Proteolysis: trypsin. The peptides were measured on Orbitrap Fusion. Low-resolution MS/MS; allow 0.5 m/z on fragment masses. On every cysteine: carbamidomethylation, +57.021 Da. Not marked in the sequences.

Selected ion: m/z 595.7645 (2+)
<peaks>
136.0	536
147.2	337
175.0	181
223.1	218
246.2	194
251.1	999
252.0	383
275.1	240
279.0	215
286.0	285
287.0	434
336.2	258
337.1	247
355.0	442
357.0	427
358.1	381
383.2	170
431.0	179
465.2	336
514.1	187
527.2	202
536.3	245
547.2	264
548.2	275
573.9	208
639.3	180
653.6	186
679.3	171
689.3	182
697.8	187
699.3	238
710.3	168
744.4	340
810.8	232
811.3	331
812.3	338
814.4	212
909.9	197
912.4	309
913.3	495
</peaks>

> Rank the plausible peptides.
DYTTYGDEVK [0.99]

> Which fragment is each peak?
147.2: y1, 246.2: y2, 547.2: y5, 710.3: y6, 811.3: y7, 912.4: y8, 279.0: b2, 251.1: a2, 136.0: immonium Y

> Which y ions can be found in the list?
y1, y2, y5, y6, y7 and y8.

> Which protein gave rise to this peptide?
Urease subunit alpha (ureC, Q117Z3), residues 36 to 45.

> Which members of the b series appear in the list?
b2.

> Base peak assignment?
The identity of the m/z 251.1 peak is a2: the first 2 residues (DY), charge 1+, minus CO.